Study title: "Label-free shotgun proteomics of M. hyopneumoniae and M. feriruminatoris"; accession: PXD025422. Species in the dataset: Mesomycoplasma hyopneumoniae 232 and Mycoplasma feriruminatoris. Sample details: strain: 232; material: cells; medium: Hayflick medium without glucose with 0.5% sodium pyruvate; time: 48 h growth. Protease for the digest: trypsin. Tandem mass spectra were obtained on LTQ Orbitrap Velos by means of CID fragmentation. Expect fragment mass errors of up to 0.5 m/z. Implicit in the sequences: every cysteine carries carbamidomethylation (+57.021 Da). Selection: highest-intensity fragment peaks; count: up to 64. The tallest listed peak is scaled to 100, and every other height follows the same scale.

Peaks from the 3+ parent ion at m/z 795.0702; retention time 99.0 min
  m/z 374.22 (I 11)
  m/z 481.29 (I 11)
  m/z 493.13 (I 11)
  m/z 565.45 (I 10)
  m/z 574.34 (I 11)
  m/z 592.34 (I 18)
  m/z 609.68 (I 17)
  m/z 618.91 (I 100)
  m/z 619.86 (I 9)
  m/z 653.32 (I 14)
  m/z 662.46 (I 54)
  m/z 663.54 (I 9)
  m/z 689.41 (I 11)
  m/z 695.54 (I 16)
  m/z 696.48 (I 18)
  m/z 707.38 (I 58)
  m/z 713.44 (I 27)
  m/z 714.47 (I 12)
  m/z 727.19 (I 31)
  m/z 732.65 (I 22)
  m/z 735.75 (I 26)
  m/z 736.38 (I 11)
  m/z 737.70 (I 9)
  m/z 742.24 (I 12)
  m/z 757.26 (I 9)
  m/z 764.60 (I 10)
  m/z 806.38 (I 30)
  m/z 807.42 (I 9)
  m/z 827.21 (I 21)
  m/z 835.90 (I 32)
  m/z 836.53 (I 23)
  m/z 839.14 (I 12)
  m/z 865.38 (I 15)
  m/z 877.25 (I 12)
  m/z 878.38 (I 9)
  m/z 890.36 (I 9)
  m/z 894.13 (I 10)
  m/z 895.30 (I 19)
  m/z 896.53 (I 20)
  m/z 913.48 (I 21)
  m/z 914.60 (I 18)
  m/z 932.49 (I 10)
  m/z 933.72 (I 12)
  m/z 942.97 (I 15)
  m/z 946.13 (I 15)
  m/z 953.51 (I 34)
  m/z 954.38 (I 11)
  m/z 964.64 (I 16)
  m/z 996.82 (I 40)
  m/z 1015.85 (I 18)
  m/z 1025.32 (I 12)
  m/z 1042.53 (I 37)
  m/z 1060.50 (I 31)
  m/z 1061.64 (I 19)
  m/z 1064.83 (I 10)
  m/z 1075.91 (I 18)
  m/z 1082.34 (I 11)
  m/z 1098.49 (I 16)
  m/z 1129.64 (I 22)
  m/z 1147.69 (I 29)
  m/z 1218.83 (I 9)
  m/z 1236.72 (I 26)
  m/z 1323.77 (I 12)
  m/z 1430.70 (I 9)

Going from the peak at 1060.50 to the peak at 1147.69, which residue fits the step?
With a residue mass of 87.03, serine (S) matches the gap of 87.19.

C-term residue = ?
Residue: lysine (K).

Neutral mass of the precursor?
Taking the proton mass 1.00728 off the m/z and then multiplying by 3 gives 2382.189 Da.

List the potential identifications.
LGQTVDVSIFSPGEFVDVTGTSK [secure]

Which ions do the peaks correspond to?
m/z 493.13: y5
m/z 592.34: y6
m/z 707.38: y7
m/z 806.38: y8
m/z 953.51: y9
m/z 1236.72: y12
m/z 618.91: y12²⁺
m/z 1323.77: y13
m/z 662.46: y13²⁺
m/z 735.75: y14²⁺
m/z 835.90: y16²⁺
m/z 942.97: y18²⁺
m/z 713.44: b7
m/z 913.48: b9
m/z 1060.50: b10
m/z 1147.69: b11
m/z 1430.70: b14
m/z 839.14: b16²⁺
m/z 946.13: b18²⁺
m/z 996.82: b19²⁺
m/z 1025.32: b20²⁺
m/z 374.22: y4-H2O
m/z 481.29: b5-H2O
m/z 1042.53: b10-H2O
m/z 1129.64: b11-H2O
m/z 565.45: b11-H2O²⁺
m/z 574.34: b11²⁺ or y6-H2O
m/z 896.53: b17²⁺ or b9-NH3
m/z 714.47: b7 iso1
m/z 807.42: y8 iso1
m/z 954.38: y9 iso1
m/z 1061.64: b10 iso1

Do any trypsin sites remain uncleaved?
Missed cleavages: none.

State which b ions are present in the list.
b7, b9, b10, b11, b14, b16, b18, b19 and b20.

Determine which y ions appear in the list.
y5, y6, y7, y8, y9, y12, y13, y14, y16 and y18.